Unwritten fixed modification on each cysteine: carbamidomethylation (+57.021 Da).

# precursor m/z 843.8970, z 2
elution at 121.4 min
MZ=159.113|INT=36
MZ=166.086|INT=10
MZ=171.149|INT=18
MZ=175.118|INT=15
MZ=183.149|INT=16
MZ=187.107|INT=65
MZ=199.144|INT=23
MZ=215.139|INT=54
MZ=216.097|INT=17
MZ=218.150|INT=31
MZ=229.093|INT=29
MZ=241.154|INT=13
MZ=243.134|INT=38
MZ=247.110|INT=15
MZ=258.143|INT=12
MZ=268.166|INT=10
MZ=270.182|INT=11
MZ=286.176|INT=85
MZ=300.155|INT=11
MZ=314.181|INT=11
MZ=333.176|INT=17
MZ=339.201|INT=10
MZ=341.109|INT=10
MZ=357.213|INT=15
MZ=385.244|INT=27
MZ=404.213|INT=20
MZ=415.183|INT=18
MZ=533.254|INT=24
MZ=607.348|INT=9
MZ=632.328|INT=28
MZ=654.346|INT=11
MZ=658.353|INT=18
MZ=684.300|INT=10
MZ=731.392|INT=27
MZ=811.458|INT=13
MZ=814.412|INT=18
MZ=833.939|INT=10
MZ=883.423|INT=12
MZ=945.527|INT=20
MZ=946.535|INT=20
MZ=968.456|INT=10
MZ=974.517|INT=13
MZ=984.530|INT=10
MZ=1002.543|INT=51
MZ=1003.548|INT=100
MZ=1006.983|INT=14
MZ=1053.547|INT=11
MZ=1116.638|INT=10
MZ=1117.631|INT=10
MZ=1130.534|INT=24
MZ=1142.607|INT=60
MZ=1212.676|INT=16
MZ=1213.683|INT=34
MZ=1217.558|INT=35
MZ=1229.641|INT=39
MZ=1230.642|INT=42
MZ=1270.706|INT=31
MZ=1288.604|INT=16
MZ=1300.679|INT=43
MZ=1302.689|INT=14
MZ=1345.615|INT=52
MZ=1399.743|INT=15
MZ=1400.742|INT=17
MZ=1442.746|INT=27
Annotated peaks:
  175.12 y1 +R
  814.41 y6
  1130.53 y9 +GCV
  1217.56 y10 +S
  1288.60 y11 +A
  1345.62 y12 +G
  229.09 b3 +GGN
Likeliest peptide: GGNLGASGCVSYLFER
Conf.: 90%
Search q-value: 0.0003
From protein: Probable transcriptional regulatory protein aq_1575 (aq_1575, O67517)
Protein's organism: Aquifex aeolicus
Cleavage: one end was not made by the enzyme

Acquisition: Sampled organism(s): Aquifex aeolicus. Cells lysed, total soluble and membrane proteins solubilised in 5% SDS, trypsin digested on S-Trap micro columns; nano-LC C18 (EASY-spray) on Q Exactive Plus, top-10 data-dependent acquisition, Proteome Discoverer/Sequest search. The sample: strain: VF5; material: cells; medium: SME mineral medium with thiosulfate under H2/CO2; time: late exponential phase; extract: total protein extract (5% SDS), S-Trap digestion. Proteins were digested with trypsin. Fragmentation = HCD.